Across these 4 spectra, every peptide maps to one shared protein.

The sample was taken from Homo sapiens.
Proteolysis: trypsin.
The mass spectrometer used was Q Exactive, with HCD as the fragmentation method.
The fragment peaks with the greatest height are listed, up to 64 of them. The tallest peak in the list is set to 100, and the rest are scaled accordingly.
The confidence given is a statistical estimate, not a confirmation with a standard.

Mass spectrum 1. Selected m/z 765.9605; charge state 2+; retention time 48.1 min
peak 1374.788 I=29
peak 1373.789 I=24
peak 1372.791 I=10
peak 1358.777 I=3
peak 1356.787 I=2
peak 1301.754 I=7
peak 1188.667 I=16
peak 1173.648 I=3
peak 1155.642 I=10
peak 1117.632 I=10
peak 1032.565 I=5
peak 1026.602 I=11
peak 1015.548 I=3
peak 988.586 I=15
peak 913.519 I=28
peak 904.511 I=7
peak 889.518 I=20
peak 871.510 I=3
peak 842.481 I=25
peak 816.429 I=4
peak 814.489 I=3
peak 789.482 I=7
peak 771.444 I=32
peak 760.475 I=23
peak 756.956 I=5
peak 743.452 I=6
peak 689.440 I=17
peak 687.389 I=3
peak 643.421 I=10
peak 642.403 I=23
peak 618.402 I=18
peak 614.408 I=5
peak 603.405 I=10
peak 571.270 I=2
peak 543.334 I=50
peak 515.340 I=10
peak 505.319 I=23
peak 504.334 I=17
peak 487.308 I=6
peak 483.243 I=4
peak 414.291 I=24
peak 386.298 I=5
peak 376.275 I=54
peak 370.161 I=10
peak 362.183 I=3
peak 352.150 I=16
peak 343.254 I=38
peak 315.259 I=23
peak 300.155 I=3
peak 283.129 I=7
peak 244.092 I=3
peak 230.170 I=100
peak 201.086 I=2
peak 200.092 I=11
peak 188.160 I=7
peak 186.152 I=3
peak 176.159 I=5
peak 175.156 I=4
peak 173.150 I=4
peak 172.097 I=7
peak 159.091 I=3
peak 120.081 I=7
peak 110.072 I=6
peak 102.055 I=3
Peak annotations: 230.170 [cleaved tag] | 376.275 [y1] | 543.334 [b3] | 343.254 [b1] | 771.444 [b5] | 913.519 [b7] | 842.481 [b6] | 414.291 [b2] | 505.319 [y2] | 315.259 [a1] | 760.475 [y5] | 642.403 [b4] | 889.518 [y6] | 618.402 [y3] | 689.440 [y4] | 1188.667 [y9] | 988.586 [y7] | 1026.602 [b8] | 1155.642 [b9] | 515.340 [a3] | 1117.632 [y8] | 743.452 [y5-NH3] | 487.308 [y2-H2O] | 614.408 [a4] | 386.298 [a2] | 756.956 [precursor-H2O(2+)] | 814.489 [a6] | 871.510 [y6-H2O] | 102.055 [imm(E)] | 300.155 [AEV internal] | 201.086 [AE internal]
Shortlist:
- (+229.16)-LAEVEAALEK(+229.16) (very strong)

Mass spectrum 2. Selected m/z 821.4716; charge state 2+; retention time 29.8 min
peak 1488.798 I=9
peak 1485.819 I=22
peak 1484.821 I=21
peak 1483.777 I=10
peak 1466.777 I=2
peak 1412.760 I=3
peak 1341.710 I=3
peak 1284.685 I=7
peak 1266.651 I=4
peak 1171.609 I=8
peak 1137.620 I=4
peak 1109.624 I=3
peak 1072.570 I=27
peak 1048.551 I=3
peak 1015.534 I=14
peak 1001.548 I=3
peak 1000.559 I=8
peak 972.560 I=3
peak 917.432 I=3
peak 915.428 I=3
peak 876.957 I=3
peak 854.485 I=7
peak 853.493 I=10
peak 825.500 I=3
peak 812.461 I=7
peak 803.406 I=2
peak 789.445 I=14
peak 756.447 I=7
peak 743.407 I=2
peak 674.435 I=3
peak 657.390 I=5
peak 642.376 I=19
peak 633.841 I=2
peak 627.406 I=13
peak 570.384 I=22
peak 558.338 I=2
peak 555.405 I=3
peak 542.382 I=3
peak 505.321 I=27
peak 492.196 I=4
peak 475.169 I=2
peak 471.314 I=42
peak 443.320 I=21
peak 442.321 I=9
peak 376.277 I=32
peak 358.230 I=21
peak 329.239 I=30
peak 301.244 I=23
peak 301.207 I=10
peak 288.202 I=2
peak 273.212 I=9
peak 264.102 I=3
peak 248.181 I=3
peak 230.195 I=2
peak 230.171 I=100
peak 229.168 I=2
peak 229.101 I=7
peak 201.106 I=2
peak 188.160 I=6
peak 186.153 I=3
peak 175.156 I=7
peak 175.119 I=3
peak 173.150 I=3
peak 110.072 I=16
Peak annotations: 230.171 [cleaved tag] | 471.314 [b3] | 376.277 [y1] | 1072.570 [y7] | 505.321 [y2] | 570.384 [b4] | 358.230 [b2] | 443.320 [a3] | 642.376 [y3] | 110.072 [imm(H)] | 1015.534 [y6] | 789.445 [y4] | 627.406 [b5] | 301.207 [b1] | 853.493 [b7] | 273.212 [a1] | 1171.609 [y8] | 1000.559 [b8] | 812.461 [precursor-H2O(2+)] | 1137.620 [b9] | 1266.651 [b10] | 1341.710 [y10] | 825.500 [a7] | 542.382 [a4] | 1109.624 [a9] | 633.841 [b10(2+)]
Shortlist:
- (+229.16)-AGLVGPEFHEK(+229.16) (very strong)

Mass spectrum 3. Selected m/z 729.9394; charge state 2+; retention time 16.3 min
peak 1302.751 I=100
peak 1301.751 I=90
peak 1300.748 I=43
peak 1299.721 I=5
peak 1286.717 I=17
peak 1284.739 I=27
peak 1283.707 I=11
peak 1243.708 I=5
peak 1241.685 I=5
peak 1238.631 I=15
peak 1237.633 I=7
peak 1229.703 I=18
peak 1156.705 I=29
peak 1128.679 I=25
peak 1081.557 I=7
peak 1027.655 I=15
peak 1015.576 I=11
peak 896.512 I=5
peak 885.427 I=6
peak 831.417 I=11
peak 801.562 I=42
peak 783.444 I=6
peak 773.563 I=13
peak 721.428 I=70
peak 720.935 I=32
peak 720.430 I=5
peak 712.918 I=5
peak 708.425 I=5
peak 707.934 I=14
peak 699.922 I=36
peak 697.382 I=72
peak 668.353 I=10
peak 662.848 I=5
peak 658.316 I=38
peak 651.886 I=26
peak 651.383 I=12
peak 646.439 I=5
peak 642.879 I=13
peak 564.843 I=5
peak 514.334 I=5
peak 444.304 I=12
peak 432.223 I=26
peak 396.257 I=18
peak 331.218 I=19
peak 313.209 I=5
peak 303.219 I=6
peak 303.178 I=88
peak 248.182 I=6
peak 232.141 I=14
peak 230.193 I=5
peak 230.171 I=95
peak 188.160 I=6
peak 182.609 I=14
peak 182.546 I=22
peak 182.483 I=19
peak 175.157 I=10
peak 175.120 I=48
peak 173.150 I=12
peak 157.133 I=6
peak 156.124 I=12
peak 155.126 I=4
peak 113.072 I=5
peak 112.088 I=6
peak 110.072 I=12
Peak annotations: 230.171 [cleaved tag] | 303.178 [y2] | 721.428 [precursor-NH3(2+)] | 175.120 [y1] | 801.562 [b3] | 658.316 [y5] | 720.935 [precursor-H2O(2+)] | 1156.705 [b6] | 1284.739 [b7] | 432.223 [y3] | 1128.679 [y7] | 331.218 [b1] | 1027.655 [b5] | 773.563 [a3] | 642.879 [b7(2+)] | 444.304 [b2] | 1015.576 [y6] | 112.088 [imm(R-NH3)] | 303.219 [a1] | 564.843 [y7(2+)] | 514.334 [b5(2+)]
Shortlist:
- (+229.16)-TLK(+229.16)PEEQR (very strong)

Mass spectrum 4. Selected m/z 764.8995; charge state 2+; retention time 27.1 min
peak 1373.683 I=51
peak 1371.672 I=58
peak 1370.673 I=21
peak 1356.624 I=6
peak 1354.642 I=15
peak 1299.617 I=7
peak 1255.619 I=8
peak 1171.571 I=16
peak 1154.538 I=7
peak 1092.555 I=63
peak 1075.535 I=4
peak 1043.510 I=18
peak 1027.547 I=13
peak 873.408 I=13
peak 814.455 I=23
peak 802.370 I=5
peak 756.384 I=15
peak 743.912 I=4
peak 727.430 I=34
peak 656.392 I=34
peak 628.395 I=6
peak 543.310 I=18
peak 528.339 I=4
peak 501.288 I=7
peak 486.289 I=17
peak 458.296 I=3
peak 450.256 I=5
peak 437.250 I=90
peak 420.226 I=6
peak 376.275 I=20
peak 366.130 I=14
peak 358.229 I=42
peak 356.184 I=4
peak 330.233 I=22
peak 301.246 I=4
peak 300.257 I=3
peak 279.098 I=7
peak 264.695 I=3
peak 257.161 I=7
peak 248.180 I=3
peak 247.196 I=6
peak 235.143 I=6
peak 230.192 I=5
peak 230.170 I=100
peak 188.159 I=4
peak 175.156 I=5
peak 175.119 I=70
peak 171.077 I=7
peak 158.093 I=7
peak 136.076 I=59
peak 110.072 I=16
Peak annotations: 230.170 [cleaved tag] | 437.250 [y3] | 175.119 [y1] | 1092.555 [b8] | 136.076 [imm(Y)] | 358.229 [b1] | 656.392 [b4] | 727.430 [b5] | 814.455 [b6] | 330.233 [a1] | 1043.510 [y9] | 543.310 [b3] | 486.289 [b2] | 1171.571 [y10] | 756.384 [precursor-NH3(2+)] | 366.130 [SYD internal] | 873.408 [y7] | 1255.619 [b9] | 158.093 [y1-NH3] | 257.161 [y2-NH3] | 1154.538 [y10-NH3] | 279.098 [YD internal] | 420.226 [y3-NH3] | 628.395 [a4] | 802.370 [y6] | 1075.535 [b8-NH3] | 458.296 [a2]
Shortlist:
- (+229.16)-QQGLASYDYVR (very strong)

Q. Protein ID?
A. Plectin (PLEC, Q15149).